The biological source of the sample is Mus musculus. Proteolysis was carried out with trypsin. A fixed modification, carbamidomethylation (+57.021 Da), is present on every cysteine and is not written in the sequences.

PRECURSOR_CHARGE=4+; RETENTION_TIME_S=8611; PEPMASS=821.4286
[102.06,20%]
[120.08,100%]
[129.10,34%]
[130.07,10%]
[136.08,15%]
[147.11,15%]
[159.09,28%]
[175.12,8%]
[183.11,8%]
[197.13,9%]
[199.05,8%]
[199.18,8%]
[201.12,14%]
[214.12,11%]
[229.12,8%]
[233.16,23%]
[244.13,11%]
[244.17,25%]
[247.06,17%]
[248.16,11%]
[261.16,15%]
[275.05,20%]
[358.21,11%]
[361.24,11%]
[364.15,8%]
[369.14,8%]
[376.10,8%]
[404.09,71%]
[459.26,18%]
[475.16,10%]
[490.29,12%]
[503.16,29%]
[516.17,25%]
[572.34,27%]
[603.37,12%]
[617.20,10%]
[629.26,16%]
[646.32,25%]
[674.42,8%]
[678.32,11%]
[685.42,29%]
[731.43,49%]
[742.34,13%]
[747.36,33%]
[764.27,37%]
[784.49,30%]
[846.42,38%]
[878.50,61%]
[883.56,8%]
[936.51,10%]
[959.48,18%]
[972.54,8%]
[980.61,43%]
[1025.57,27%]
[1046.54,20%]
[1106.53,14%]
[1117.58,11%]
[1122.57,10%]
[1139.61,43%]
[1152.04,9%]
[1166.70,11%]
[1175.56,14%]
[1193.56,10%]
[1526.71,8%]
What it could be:
1. IFAFDHDLFSFADVTFDKWPVVLITNPK (very strong)
Source protein: Transmembrane protein 62 (Tmem62, Q8BXJ9) | Location: 292-319 | Organism: Mus musculus
What each peak is:
120.08: imm(F)
980.61: y9
129.10: y1-H2O
784.49: y7
685.42: y6
159.09: imm(W)
572.34: y5
244.17: y2
233.16: a2
459.26: y4
261.16: b2
147.11: y1
1175.56: b10-H2O
1106.53: b9
1166.70: y10
358.21: y3
1193.56: b10
936.51: y16++
1152.04: b19++
1526.71: b13
883.56: y8
364.15: internal TFD